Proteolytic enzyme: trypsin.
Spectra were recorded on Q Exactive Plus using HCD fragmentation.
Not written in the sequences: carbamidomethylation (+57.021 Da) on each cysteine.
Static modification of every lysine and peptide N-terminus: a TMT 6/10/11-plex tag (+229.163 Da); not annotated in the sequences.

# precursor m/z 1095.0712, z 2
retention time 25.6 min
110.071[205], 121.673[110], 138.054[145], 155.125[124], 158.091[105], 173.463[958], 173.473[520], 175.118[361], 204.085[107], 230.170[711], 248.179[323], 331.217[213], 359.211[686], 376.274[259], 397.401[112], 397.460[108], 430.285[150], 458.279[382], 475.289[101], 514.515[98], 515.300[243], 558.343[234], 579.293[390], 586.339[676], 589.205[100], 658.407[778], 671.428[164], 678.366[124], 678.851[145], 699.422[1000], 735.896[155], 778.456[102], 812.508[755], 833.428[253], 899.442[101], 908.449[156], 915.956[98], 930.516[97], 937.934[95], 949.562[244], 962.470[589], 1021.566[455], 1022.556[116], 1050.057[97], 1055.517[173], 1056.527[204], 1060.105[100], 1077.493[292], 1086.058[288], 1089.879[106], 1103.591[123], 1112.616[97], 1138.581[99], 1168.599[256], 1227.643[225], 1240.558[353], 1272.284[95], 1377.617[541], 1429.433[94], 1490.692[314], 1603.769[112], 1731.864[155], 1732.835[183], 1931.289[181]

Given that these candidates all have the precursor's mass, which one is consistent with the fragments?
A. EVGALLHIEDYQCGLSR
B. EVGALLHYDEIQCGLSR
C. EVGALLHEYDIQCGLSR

The answer is B. Count the b and y ions that match: 14 for A, 19 for B and 16 for C.

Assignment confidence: 0.90
Interpreted peaks:
H immonium	110.071
y1-NH3	158.091
y1	175.118
tag ion	230.170
a1	331.217
b1	359.211
a2	430.285
b2	458.279
b3	515.300
a4	558.343
b4	586.339
a5	671.428
b10^2	678.851
b5	699.422
b6	812.508
y7	833.428
b14-NH3^2	899.442
y16^2	915.956
b7	949.562
y8	962.470
y9	1077.493
parent-H2O^2	1086.058
b8	1112.616
b9	1227.643
y10	1240.558
y11	1377.617
y12	1490.692
y13	1603.769